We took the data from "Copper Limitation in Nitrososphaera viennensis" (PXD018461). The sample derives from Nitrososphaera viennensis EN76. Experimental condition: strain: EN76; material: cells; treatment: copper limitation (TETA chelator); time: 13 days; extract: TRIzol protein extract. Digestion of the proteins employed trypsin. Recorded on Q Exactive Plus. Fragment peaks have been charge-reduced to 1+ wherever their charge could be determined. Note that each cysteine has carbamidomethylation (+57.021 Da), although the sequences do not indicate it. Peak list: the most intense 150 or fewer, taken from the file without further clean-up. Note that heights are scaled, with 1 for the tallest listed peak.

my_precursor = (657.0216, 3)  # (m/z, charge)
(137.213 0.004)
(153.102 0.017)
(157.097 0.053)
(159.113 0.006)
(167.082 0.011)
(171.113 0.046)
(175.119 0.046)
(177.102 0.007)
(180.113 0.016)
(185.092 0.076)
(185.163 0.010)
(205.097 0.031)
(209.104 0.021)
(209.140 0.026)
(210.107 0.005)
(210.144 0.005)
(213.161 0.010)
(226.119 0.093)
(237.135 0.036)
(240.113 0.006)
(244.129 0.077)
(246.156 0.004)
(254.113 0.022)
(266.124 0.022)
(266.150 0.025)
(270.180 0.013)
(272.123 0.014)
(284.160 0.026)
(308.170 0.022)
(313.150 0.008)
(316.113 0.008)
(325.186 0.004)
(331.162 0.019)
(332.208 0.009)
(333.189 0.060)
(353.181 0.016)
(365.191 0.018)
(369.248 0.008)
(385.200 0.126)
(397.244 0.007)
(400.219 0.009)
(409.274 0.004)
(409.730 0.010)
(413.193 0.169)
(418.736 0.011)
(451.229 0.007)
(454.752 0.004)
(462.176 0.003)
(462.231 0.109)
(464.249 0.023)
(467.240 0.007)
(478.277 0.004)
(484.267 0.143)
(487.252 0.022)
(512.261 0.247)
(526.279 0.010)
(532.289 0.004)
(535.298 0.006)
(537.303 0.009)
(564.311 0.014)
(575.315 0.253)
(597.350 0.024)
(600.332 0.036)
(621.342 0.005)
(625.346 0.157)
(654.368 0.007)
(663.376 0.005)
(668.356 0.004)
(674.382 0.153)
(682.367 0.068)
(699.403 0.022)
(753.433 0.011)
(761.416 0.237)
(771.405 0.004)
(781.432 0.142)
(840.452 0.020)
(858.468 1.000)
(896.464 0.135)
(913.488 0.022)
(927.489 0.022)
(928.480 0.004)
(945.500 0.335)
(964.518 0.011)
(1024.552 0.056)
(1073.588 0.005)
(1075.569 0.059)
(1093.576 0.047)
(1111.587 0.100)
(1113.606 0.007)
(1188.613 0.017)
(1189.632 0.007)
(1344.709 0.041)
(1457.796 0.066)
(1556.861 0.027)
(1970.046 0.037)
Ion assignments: 157.097 is internal GV | 167.082 is internal SP-H2O | 171.113 is internal IG | 175.119 is y1 | 177.102 is a2 | 185.092 is internal SP | 185.163 is internal VI-CO | 205.097 is b2 | 209.104 is internal AH | 209.140 is internal HV-CO | 210.107 is internal AH isotope | 210.144 is internal HV-CO isotope | 213.161 is internal VI | 237.135 is internal HV | 244.129 is internal DK | 246.156 is y2 | 266.124 is internal GAH | 266.150 is internal PSV-H2O | 270.180 is internal VIG | 272.123 is internal GVD | 284.160 is internal PSV | 308.170 is internal AHV | 313.150 is internal DKS-H2O | 331.162 is internal DKS | 333.189 is y3 | 365.191 is internal GAHV | 369.248 is internal VIGV | 385.200 is a4 | 397.244 is internal PSVL | 400.219 is internal GVDK | 413.193 is b4 | 462.231 is y4 | 464.249 is y9-H2O++ | 484.267 is a5 | 512.261 is b5 | 537.303 is y10++ | 575.315 is y5 | 597.350 is a6 | 625.346 is b6 | 654.368 is a7 | 674.382 is y6 | 682.367 is b7 | 761.416 is y7 | 781.432 is b8 | 840.452 is y8-H2O | 858.468 is y8 | 896.464 is b9 | 927.489 is y9-H2O | 928.480 is y9-NH3 | 945.500 is y9 | 1024.552 is b10 | 1073.588 is y10 | 1093.576 is b11-H2O | 1111.587 is b11 | 1188.613 is y11 | 1344.709 is y13 | 1457.796 is y14 | 1556.861 is y15
ID: FGAHVIGVDKSPSVLESAR 0.99
Calculated mass: 1968.0429 Da
Precursor mass error: +0.0 ppm
Explained intensity: 89%
Backbone bonds with an ion: 16 of 18
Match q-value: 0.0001
Protein: UDP-N-acetyl-D-mannosamine dehydrogenase (NVIE_027330, A0A060HPE7)
Observed mass: 1968.043 Da
Order not fixed by the main ion series: F1-G2, A3-H4